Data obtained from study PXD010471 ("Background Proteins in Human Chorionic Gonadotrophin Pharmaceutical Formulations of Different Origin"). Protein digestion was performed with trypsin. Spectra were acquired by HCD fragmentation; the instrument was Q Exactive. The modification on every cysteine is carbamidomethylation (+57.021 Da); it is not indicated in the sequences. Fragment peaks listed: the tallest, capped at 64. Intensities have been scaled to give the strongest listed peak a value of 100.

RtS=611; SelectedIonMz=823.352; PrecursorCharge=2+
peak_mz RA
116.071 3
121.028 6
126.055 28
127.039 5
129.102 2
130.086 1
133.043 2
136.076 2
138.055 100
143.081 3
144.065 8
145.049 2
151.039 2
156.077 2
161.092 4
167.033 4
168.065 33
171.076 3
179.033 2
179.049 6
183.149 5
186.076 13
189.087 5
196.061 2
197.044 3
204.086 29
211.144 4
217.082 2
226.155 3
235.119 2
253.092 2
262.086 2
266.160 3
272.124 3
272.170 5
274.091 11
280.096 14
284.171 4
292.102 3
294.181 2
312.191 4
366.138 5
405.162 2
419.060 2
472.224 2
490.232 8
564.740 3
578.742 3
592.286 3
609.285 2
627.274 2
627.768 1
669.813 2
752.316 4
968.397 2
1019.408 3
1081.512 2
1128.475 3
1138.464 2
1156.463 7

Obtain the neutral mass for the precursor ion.
The expression (m/z − 1.00728) × 2 evaluates to 1644.689 Da.

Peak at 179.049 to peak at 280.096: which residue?
Gap of 101.047 observed, consistent with residue mass 101.048 for threonine (T).

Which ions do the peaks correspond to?
* 179.049 = y1
* 280.096 = y2
* 490.232 = y4
* 1081.512 = y10
* 189.087 = b2
* 405.162 = b4
* 1019.408 = b10
* 1156.463 = b11
* 578.742 = b11++
* 262.086 = y2-H2O
* 472.224 = y4-H2O
* 609.285 = y5-H2O
* 171.076 = b2-H2O
* 272.124 = b3-H2O
* 1138.464 = b11-H2O
* 161.092 = a2
* 1128.475 = a11
* 133.043 = imm. C(cam)

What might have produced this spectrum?
#1 STTDCGGPKDHPLTC (99%)

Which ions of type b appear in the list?
b2, b4, b10 and b11.

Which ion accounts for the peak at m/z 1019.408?
mz=1019.408; ion=b10; description=the first 10 residues (STTDCGGPKD), charge 1+

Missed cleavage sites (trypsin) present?
Yes, 1; the enzyme did not cut after K9.

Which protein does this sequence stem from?
Choriogonadotropin subunit beta variant 1 (CGB1, A6NKQ9), residues 146 to 160; the same sequence is also encoded elsewhere (other genes: 3).